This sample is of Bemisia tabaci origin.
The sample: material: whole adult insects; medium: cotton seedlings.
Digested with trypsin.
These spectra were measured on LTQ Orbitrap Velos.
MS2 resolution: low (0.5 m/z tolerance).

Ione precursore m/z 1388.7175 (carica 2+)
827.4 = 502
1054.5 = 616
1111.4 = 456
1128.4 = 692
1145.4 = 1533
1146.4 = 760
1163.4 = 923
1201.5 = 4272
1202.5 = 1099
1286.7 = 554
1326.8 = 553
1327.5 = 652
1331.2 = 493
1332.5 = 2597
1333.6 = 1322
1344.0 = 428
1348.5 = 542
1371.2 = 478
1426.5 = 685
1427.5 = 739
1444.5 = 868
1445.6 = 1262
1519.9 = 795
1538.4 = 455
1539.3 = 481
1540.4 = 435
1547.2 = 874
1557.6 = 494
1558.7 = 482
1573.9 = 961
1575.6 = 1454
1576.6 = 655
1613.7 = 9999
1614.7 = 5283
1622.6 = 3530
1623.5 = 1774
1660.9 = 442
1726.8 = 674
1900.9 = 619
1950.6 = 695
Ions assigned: y11+ 1201.5, y12+ 1332.5, y13+ 1445.6, y15+ 1613.7, y16+ 1726.8, y18+ 1900.9, y25++ 1331.2, b11+ 1163.4, b14+ 1444.5, b15+ 1575.6, b11-H2O+ 1145.4, b14-H2O+ 1426.5, b14-NH3+ 1427.5, b15-H2O+ 1557.6, y11+ isotope 1202.5, y12+ isotope 1333.6, b15+ isotope 1576.6, y15+ isotope 1614.7
Candidates: {"DGSQVQFNSSLPALMPSETLVELVSK": 0.90}
Theoretical neutral mass: 2775.4001 Da
Error: +7.3 ppm
Explained intensity: 67%
Backbone bonds with an ion: 7 of 25
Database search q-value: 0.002
Neutral mass: 2775.420 Da
Order not shown by the fragments: G2-N8, P12-A13, P16-K26